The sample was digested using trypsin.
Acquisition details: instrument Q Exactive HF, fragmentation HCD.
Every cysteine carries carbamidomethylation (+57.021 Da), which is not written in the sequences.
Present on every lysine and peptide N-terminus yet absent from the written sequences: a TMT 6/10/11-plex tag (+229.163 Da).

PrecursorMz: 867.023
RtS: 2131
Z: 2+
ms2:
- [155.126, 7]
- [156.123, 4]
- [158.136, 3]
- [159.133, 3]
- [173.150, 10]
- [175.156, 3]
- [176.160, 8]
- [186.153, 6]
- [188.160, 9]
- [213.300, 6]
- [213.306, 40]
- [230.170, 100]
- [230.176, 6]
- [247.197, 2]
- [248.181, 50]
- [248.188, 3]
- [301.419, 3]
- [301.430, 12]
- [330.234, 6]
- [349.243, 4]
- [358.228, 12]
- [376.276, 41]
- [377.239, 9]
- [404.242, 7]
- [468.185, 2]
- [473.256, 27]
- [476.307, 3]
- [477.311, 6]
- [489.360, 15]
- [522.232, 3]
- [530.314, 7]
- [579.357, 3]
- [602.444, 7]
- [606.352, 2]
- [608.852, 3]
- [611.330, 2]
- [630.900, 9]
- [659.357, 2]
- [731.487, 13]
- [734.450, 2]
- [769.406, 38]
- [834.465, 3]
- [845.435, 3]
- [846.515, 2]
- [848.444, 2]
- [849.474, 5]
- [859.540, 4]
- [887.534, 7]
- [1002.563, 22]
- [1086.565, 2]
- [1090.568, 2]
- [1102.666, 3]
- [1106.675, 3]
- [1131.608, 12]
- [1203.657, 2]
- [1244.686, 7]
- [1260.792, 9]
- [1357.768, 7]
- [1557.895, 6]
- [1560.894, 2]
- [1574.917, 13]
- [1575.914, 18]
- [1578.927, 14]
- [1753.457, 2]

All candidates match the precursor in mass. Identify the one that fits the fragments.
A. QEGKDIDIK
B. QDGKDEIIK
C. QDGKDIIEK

Best fit: B
b and y ions matched to peaks: 5 for A, 14 for B and 10 for C.

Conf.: almost certain, 99%
Assignments:
ion	m/z
whole tag	230.170
y1	376.276
b2	473.256
b5	1002.563
y2	489.360
y4	731.487
b1	358.228
b6	1131.608
y7	1260.792
y7^2+	630.900
b7	1244.686
b8	1357.768
y3	602.444
internal DGK	530.314
b4	887.534
a1	330.234
a4	859.540
y5	846.515
internal GKDE	659.357